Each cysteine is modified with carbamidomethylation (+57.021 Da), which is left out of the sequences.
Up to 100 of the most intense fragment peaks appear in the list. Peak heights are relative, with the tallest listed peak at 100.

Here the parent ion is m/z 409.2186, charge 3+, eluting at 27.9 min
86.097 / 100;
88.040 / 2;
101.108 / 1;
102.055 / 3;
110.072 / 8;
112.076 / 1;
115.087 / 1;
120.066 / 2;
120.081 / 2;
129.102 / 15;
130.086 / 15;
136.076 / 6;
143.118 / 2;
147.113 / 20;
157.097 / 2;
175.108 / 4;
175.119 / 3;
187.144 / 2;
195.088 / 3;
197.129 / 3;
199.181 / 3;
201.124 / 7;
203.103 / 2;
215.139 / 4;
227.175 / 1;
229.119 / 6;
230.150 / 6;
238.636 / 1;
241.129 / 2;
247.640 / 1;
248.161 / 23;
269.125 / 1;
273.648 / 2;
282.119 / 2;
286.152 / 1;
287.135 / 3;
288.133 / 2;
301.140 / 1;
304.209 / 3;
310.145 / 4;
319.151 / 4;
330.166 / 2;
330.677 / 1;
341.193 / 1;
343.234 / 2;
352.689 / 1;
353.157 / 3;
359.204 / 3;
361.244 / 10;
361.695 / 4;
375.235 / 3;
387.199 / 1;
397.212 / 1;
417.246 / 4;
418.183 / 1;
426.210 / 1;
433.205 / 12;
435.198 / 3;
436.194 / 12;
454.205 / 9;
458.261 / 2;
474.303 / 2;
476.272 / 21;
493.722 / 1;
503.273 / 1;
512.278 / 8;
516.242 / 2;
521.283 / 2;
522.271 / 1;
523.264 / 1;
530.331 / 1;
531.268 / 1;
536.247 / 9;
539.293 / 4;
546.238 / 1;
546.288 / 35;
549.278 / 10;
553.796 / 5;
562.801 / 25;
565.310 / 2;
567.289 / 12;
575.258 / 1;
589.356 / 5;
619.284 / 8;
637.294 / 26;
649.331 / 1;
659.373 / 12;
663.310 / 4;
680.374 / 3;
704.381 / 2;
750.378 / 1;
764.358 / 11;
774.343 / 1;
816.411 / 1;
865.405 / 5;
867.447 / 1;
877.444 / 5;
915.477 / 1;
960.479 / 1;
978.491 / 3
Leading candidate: TTRYDIDLTK (0.99)
Monoisotopic mass: 1224.6350 Da
Intensity explained: 65%
Backbone bonds with an ion: 9 of 9
Identified fragments:
86.097 → immonium L/I
637.294 → b5
562.801 → y9++
248.161 → y2
476.272 → y4
147.113 → y1
130.086 → y1-NH3
129.102 → y1-H2O
433.205 → b7++
361.244 → y3
536.247 → TRYD internal
512.278 → y8++
619.284 → b5-H2O
201.124 → DI-CO internal
230.150 → y2-H2O
136.076 → immonium Y
229.119 → DI internal
589.356 → y5
865.405 → b7
553.796 → y9-H2O++
319.151 → b5++
175.108 → a2
215.139 → LT internal
310.145 → b5-H2O++
197.129 → LT-H2O internal
435.198 → RYD internal
359.204 → b3
978.491 → b8
88.040 → immonium D
203.103 → b2
343.234 → y3-H2O
187.144 → LT-CO internal
330.166 → DLT internal
704.381 → y6
458.261 → y4-H2O
750.378 → b6
531.268 → b9-H2O++
503.273 → y8-H2O++
238.636 → y4++
522.271 → b4
341.193 → b3-H2O
867.447 → y7
101.108 → immonium K
960.479 → b8-H2O

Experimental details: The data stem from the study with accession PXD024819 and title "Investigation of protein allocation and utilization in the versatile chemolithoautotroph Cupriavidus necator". In terms of species, the sample is from Cupriavidus necator H16. Experimental condition: strain: H16 (DSM 428); genome: GCA_000009285.2; material: whole cells; setting: chemostat steady state; medium: minimal medium, ammonium limitation (fructose carbon source); dilution rate: 0.20 per hour. Cleavage enzyme: trypsin. Acquisition: HCD on Q Exactive HF.